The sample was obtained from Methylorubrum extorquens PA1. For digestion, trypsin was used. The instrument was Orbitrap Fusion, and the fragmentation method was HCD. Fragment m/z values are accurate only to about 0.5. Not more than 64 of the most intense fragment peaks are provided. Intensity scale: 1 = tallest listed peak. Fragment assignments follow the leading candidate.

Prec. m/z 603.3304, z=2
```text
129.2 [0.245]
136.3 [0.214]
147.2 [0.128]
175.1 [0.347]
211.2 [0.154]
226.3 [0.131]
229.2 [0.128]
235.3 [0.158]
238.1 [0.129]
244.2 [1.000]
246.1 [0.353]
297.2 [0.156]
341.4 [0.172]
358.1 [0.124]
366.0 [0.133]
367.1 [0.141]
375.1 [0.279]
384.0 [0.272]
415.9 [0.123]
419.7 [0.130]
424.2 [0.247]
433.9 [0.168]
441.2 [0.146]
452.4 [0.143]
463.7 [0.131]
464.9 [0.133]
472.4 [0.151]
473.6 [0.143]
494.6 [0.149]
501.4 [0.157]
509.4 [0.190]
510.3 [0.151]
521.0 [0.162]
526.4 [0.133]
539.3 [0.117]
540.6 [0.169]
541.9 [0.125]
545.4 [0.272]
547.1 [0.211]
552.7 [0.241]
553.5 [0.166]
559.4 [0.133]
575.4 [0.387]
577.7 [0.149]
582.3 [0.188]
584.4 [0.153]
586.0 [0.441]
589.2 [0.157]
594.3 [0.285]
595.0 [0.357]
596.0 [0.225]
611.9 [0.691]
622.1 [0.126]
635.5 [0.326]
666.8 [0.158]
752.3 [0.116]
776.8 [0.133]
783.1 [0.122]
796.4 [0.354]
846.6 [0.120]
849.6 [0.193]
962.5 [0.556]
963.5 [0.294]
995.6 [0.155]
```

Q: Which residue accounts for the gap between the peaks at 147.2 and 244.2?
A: Observed difference: 97.0. Matching residue: proline (P). Residue mass: 97.1.

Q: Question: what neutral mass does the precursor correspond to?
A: From (m/z − 1.00728) × 2 we get 1204.646 Da.

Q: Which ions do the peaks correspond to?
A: y1 at 147.2 | y2 at 244.2 | y5 at 584.4 | y7 at 796.4 | y10 at 995.6 | b2 at 211.2 | b10 at 962.5 | y1-H2O at 129.2 | b10 13C at 963.5

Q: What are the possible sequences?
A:
1. LPGAAPDKPDPK [almost certain]

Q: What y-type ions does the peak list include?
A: y1, y2, y5, y7 and y10.

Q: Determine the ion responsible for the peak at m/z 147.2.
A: Peak m/z 147.2 -> y1: the last residue (K), charge 1+.

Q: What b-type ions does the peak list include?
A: b2 and b10.

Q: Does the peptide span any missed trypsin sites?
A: No missed cleavages.